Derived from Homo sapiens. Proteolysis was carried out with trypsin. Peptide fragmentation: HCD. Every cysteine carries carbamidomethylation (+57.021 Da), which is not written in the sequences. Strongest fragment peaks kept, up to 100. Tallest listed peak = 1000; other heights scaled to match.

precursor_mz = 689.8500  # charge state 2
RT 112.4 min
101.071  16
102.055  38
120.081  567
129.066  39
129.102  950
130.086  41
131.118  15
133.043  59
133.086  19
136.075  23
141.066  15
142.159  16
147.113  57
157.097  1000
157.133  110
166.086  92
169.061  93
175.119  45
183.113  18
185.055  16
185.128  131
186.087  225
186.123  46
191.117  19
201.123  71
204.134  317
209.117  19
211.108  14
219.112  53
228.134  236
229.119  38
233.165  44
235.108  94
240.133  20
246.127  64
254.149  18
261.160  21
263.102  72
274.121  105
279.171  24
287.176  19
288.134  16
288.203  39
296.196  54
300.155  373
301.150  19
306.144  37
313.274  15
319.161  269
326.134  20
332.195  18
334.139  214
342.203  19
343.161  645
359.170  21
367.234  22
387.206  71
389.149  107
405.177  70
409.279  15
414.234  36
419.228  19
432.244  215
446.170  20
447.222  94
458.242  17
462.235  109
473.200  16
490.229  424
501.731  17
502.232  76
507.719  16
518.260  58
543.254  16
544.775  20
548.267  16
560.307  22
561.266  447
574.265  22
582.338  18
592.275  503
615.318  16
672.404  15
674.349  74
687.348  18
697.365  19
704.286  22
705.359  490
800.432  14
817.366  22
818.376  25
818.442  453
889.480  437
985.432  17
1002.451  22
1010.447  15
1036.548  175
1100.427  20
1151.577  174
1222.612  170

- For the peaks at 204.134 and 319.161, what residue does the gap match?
  The observed gap, 115.027, agrees with the residue mass of aspartate (D), 115.027.

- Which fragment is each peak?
  120.081 imm(F) | 129.102 a1 | 130.086 y1-NH3 | 133.043 imm(C(cam)) | 147.113 y1 | 157.097 b1 | 157.133 int(AL-CO) | 185.128 int(AL) | 186.123 y2-H2O | 191.117 int(FA-CO) | 201.123 int(LD-CO) | 204.134 y2 | 219.112 int(FA) | 228.134 b2 | 229.119 int(LD) | 235.108 int(DF-CO) | 246.127 int(LC-CO) | 263.102 int(DF) | 274.121 int(LC) | 301.150 y3-H2O | 319.161 y3 | 332.195 int(FAL) | 334.139 int(ADF) | 343.161 b3 | 387.206 int(LLC) | 389.149 int(CLD) | 405.177 int(ADFA) | 414.234 y4-H2O | 432.244 y4 | 446.170 int(CLDG) | 447.222 int(DFAL) | 458.242 int(ALLC) | 462.235 a4 | 490.229 b4 | 502.232 int(LCLD) | 543.254 b5-H2O | 561.266 b5 | 574.265 y5-H2O | 592.275 y5 | 674.349 b6 | 687.348 y6-H2O | 705.359 y6 | 800.432 y7-H2O | 818.442 y7 | 889.480 y8 | 1036.548 y9 | 1151.577 y10 | 1222.612 y11

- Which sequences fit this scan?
  [+43.0058]-LADFALLCLDGK (highly likely)

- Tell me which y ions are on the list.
  y1, y2, y3, y4, y5, y6, y7, y8, y9, y10 and y11.

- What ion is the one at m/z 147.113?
  For m/z 147.113, the assignment is y1: the last residue (K), charge 1+.

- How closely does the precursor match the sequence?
  By calculation the m/z is 689.8554, which means an error of -7.8 ppm.

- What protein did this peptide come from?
  Lactotransferrin (LTF, P02788), residues 587 to 598.